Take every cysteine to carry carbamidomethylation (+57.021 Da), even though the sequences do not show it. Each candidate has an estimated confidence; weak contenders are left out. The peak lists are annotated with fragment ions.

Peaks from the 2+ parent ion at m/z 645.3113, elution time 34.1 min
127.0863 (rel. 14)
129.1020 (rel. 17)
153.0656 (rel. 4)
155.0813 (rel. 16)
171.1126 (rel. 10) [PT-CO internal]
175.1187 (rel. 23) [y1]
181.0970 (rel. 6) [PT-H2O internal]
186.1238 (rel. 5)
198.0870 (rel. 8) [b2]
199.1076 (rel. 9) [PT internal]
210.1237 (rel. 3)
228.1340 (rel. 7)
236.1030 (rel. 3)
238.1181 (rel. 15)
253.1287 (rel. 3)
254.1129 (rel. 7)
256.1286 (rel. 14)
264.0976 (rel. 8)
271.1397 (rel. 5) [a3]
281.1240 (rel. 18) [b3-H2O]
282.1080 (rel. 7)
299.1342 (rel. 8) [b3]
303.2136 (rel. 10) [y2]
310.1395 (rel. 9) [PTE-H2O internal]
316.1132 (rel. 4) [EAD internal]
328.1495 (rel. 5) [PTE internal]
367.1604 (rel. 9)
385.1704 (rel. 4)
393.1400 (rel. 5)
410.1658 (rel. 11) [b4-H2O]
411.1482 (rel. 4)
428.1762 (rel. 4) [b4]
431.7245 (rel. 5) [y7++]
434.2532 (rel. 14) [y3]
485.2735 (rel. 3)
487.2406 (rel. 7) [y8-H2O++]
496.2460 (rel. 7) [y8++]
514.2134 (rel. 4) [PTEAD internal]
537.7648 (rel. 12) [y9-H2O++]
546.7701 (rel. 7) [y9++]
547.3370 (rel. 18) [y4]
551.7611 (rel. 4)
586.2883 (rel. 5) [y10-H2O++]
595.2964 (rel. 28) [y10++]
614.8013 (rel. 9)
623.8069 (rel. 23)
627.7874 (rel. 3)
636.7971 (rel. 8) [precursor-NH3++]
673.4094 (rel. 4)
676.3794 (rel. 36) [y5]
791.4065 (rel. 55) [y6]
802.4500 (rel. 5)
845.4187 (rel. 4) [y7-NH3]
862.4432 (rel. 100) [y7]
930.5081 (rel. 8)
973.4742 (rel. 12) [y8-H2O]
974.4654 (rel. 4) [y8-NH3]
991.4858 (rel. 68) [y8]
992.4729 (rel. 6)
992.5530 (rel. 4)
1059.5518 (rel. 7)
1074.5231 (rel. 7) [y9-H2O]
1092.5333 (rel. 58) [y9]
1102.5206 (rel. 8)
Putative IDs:
- (+43.01)-GPTEADELMKR (prob. 0.99)
Modified residues: carbamylation on the N-terminus; Chemical formula: C52H88N16O20S; Cleavages seen: 10 of 10; Observed mass: 1288.608 Da; Stretches of unproven order: none

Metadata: Species: Homo sapiens. Experimental condition: clinical group: histologically normal; time: fetal; material: testis; extract: basic reversed-phase peptide fractionation; method: basic reversed-phase fractionation, LTQ Orbitrap Elite; fraction: 09. enzyme=trypsin. The data were collected using HCD fragmentation.